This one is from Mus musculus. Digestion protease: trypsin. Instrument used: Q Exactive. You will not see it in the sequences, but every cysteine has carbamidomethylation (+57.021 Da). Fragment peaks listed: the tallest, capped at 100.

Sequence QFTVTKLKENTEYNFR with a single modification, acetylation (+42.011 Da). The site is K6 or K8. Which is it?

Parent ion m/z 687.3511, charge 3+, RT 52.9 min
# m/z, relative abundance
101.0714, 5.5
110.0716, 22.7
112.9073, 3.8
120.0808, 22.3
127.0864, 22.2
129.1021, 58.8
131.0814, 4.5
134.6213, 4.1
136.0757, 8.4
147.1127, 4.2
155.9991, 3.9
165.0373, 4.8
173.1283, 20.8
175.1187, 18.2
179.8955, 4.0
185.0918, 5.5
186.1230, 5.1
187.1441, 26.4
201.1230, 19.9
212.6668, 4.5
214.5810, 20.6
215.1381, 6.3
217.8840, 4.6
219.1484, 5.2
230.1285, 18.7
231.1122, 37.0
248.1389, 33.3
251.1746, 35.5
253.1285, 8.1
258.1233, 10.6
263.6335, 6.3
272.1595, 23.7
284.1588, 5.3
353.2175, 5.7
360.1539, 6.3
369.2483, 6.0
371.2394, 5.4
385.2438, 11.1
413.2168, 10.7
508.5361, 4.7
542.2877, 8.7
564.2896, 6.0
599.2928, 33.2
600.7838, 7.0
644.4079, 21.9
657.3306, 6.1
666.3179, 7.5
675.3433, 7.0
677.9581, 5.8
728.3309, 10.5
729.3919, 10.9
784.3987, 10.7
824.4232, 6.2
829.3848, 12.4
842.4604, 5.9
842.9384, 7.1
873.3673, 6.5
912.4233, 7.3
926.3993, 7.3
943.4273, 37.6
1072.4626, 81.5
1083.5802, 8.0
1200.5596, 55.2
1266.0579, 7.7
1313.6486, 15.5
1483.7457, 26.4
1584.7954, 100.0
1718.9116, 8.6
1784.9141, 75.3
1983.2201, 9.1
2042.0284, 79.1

ion(s): y9^2 at 600.7838, y9 at 1200.5596 and y10 at 1313.6486 | fits: K6 | does not fit: K8. The site is K6, that is, QFTVTK[Acetyl]LKENTEYNFR.

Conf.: almost certain
Ions assigned:
ion	m/z
y1	175.12
y4	599.29
y5	728.33
y6	829.38
y7	943.43
y8	1072.46
y9	1200.56
y9^2	600.78
y10	1313.65
y10^2	657.33
y11	1483.75
y12	1584.80
y14	1784.91
y7-17	926.40
y12-17^2	784.40
b2-18	258.12
b3-17	360.15
b6-18	729.39
a1	101.07
a2	248.14
internal-TV-28	173.13
internal-TV	201.12
internal-TK[Acetyl]	272.16
internal-TK[Acetyl]L	385.24
imm. F	120.08
imm. Y	136.08